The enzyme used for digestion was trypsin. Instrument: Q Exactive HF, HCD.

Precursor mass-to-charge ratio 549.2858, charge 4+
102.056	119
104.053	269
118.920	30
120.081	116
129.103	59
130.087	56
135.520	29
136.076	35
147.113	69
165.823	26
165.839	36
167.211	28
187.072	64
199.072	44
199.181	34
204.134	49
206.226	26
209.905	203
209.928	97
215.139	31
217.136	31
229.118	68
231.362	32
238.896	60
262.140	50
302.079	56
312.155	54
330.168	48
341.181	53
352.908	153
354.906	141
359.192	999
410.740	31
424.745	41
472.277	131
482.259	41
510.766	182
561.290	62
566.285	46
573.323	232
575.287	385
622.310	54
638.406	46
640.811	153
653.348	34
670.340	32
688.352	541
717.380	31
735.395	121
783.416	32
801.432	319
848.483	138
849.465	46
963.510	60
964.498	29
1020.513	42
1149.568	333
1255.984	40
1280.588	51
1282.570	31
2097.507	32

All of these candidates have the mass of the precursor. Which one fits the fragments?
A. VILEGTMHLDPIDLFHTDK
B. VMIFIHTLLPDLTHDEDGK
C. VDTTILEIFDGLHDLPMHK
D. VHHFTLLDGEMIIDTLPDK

VHHFTLLDGEMIIDTLPDK, listed as D.

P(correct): 99%
Assignments:
- y1, 147.113
- y2, 262.140
- y3, 359.192
- y4, 472.277
- y5, 573.323
- y6, 688.352
- y7, 801.432
- y17 3+, 653.348
- b5, 622.310
- b6, 735.395
- b7, 848.483
- b7 2+, 424.745
- b8, 963.510
- b8 2+, 482.259
- b9, 1020.513
- b9 2+, 510.766
- b10, 1149.568
- b10 2+, 575.287
- b11, 1280.588
- b11 2+, 640.811
- y1-H2O, 129.103
- y1-NH3, 130.087
- y3-H2O, 341.181
- y6-H2O, 670.340
- y7-H2O, 783.416
- b6-H2O, 717.380
- b10-H2O 2+, 566.285
- int. GE, 187.072
- int. TL, 215.139
- int. LD, 229.118
- int. IDT-H2O, 312.155
- int. IDT, 330.168
- imm. E, 102.056
- imm. M, 104.053
- imm. F, 120.081